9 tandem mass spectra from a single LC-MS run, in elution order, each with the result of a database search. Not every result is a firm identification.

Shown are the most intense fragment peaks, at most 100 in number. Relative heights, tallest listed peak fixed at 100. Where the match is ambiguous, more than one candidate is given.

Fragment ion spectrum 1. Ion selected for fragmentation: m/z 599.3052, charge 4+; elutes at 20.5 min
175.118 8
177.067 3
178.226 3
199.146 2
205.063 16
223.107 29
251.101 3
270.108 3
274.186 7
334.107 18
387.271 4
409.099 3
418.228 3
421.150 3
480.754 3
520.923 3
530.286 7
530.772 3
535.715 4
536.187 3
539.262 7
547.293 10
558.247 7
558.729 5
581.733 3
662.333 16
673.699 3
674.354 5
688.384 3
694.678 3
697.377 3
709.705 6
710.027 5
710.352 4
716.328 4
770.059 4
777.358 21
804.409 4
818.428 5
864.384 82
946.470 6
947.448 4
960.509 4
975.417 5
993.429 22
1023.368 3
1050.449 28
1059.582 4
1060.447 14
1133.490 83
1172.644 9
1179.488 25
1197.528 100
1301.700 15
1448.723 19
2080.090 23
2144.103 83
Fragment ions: 223.107 is a2 | 251.101 is b2 | 480.754 is y9 2+ | 530.286 is y10 2+ | 539.262 is y5 | 674.354 is b6 | 804.409 is y7 | 818.428 is b8 | 946.470 is b9 | 960.509 is y9 | 1059.582 is y10 | 1172.644 is y11 | 1301.700 is y12 | 1448.723 is y13 | 2080.090 is y20-CH4SO | 2144.103 is y20
First choice: SYGRPISGQM[Oxidation]EIVGVHKPQHGT
Confidence: 90%
PTMs: oxidation on M10
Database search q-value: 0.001
Measured neutral mass: 2393.192 Da

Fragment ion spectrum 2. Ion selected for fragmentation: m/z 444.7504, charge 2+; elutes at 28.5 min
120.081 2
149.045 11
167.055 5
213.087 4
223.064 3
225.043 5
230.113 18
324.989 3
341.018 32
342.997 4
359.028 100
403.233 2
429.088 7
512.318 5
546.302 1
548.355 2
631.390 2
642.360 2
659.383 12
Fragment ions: 120.081 is imm(F) | 213.087 is y2-NH3 | 230.113 is y2 | 512.318 is b5 | 631.390 is a6 | 642.360 is b6-NH3 | 659.383 is b6
First choice: KQLAAFPN
Confidence: 70%
Alternative assignments: another sequence or form - 30%
Measured neutral mass: 887.486 Da

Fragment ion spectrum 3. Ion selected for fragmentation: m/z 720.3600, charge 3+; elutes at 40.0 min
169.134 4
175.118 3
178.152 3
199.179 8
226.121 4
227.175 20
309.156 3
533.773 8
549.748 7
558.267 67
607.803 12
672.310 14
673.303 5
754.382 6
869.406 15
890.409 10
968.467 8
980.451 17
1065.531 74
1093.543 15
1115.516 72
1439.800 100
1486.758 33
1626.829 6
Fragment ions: 175.118 is y1 | 309.156 is internal PPGG | 672.310 is b6 | 754.382 is y6 | 869.406 is y7 | 968.467 is y8 | 980.451 is b10 | 1065.531 is y9 | 1093.543 is b11 | 1486.758 is y14
First choice: APEM[Oxidation]VQPPGGLPVDDVHVER picked at isotope +1
Confidence: 85%
Alternative assignments: another sequence or form - 15%
PTMs: oxidation on M4
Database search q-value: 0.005
Measured neutral mass: 2158.058 Da (M+1 peak)

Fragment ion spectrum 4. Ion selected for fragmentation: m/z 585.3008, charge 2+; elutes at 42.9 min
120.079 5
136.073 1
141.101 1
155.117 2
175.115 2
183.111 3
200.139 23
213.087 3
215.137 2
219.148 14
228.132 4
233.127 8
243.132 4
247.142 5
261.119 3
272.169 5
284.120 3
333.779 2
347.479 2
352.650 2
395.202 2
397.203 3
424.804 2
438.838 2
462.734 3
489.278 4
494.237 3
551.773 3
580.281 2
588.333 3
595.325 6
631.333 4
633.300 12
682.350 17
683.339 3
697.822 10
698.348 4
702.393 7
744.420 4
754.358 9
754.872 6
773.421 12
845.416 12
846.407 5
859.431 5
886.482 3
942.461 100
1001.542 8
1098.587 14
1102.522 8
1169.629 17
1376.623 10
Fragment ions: 136.073 is imm(Y) | 200.139 is a2 | 228.132 is b2 | 395.202 is y3 | 462.734 is y8-H2O 2+ | 595.325 is y5 | 682.350 is y6 | 845.416 is y7 | 942.461 is y8
First choice: NLPYSSLYGR
Confidence: 99%
PTMs: none
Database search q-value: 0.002
Measured neutral mass: 1168.587 Da

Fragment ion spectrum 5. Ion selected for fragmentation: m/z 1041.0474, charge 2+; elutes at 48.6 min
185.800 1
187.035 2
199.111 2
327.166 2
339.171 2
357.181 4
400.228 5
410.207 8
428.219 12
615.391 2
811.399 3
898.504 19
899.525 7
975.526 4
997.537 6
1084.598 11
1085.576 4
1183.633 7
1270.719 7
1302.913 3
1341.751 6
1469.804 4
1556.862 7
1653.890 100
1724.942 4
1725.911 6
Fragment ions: 199.111 is b2 | 339.171 is b4-H2O | 357.181 is b4 | 410.207 is b5-H2O | 428.219 is b5 | 615.391 is y5 | 811.399 is b10 | 898.504 is y8 | 975.526 is b21 2+ | 1084.598 is y10 | 1270.719 is y12 | 1341.751 is y13 | 1469.804 is y15 | 1556.862 is y16 | 1653.890 is y17 | 1724.942 is y18
First choice: TPSAAPSGAASVSVPADRVEVL
Confidence: 90%
PTMs: none
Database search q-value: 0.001
Measured neutral mass: 2080.080 Da

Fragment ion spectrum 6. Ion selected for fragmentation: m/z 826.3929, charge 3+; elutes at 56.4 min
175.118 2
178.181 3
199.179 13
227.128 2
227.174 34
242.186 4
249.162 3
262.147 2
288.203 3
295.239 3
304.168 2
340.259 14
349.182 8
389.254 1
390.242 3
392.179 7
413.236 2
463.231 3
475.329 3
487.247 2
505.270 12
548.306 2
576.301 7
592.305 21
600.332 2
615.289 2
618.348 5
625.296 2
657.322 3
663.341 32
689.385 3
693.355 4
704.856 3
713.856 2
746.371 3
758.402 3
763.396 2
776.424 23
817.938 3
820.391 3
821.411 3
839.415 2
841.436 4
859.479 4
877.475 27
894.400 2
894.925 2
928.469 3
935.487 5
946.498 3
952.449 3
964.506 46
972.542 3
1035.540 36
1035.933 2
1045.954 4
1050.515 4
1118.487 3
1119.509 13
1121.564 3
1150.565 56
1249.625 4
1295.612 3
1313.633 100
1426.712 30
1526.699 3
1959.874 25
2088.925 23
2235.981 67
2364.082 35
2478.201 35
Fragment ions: 175.118 is y1 | 242.186 is b2 | 288.203 is y2 | 389.254 is b3 | 693.355 is y5 | 820.391 is precursor-H2O 3+ | 894.400 is y14 2+ | 935.487 is y7 | 952.449 is b8 | 1050.515 is y8 | 1118.487 is y18 2+ | 1121.564 is y9 | 1249.625 is y10 | 1959.874 is y16 | 2088.925 is y17 | 2235.981 is y18 | 2364.082 is y19
First choice: IKFEGDFDFEQAN[Deamidated]NKFEELR
Confidence: 95%
PTMs: deamidation on N13
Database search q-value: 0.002
Measured neutral mass: 2476.157 Da

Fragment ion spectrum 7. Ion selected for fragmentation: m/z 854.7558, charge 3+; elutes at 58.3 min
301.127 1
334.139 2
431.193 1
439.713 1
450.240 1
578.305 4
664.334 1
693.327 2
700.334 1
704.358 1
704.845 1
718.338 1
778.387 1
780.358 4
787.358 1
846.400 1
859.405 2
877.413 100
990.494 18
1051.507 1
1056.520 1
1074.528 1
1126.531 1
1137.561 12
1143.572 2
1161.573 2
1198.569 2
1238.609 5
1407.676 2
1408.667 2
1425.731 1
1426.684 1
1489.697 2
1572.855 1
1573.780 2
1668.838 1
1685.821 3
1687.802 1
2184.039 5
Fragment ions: 334.139 is internal GFE | 431.193 is internal PGFE | 450.240 is y4 | 578.305 is y5 | 693.327 is y6 | 780.358 is y7 | 859.405 is y8-H2O | 877.413 is y8 | 990.494 is y9 | 1056.520 is b10-H2O | 1137.561 is y10 | 1161.573 is b11 | 1238.609 is y11 | 1407.676 is b13-H2O | 1408.667 is b13-NH3 | 1685.821 is b15
First choice: EVKPGFESTVSYTFLPSDQFAGR
Confidence: 90%
PTMs: none
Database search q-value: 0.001
Measured neutral mass: 2561.246 Da

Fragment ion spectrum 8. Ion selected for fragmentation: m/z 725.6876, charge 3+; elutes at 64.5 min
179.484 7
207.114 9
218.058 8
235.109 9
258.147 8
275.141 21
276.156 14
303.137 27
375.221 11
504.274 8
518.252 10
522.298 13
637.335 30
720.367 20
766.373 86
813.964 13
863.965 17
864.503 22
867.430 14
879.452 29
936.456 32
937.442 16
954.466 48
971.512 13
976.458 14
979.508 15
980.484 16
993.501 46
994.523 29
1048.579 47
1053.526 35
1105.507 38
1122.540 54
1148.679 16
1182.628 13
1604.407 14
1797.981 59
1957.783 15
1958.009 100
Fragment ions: 207.114 is a2 | 235.109 is b2 | 258.147 is y2-H2O | 276.156 is y2 | 375.221 is y3 | 504.274 is y4-H2O | 518.252 is b9-H2O 2+ | 522.298 is y4 | 637.335 is y5 | 720.367 is b6 | 766.373 is y6 | 867.430 is b7 | 879.452 is y7 | 936.456 is b8-H2O | 937.442 is b8-NH3 | 954.466 is b8 | 976.458 is y8-NH3 | 993.501 is y8 | 1053.526 is b9 | 1105.507 is y9-NH3 | 1122.540 is y9
First choice: YALKDEFSVENLQ[Deamidated]DFVEK
Confidence: 99%
PTMs: deamidation on Q13
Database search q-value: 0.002
Measured neutral mass: 2174.041 Da

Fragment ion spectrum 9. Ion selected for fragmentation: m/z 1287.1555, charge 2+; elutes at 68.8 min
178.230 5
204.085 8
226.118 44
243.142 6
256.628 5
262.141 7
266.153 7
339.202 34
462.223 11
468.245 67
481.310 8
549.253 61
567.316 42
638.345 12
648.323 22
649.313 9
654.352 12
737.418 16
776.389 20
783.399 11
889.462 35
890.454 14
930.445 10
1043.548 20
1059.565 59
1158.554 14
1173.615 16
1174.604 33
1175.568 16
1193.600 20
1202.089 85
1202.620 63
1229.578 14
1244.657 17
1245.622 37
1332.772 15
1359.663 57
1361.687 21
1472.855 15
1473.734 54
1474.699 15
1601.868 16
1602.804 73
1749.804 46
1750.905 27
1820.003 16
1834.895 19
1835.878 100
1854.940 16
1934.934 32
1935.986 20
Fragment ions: 226.118 is internal PQ | 262.141 is y2 | 339.202 is internal IPQ | 462.223 is y4 | 468.245 is internal PQIE | 549.253 is y5 | 567.316 is internal PQIEV | 638.345 is b6 | 648.323 is y6 | 654.352 is internal PQIEVS | 737.418 is b7 | 776.389 is y7 | 889.462 is y8 | 1059.565 is y10 | 1174.604 is y11 | 1193.600 is y22-NH3 2+ | 1202.089 is y22 2+ | 1245.622 is y12 | 1473.734 is y14 | 1602.804 is y15 | 1935.986 is y18
First choice: GIPQIEVSFEIDAN[Deamidated]GILQVSAEDK
Confidence: 55%
Alternative assignments: another sequence or form - 45%
Measured neutral mass: 2572.296 Da

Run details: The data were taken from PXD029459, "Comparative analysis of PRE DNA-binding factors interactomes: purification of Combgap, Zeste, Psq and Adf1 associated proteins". Biological source: Drosophila melanogaster. Affinity purification coupled to mass spectrometry was used to identify proteins associated with four Polycomb Response Element DNA-binding factors (Combgap, Psq, Zeste and Adf1) in Drosophila. Nuclear extracts from S2 cells were immunoprecipitated with polyclonal antibodies against each factor or with non-immune rabbit IgG as a control, each in triplicate. Sample details: strain: S2 cells; material: nuclear extract; extract: immunoprecipitation eluate. The digestion used trypsin. These spectra were measured on Orbitrap Fusion Lumos.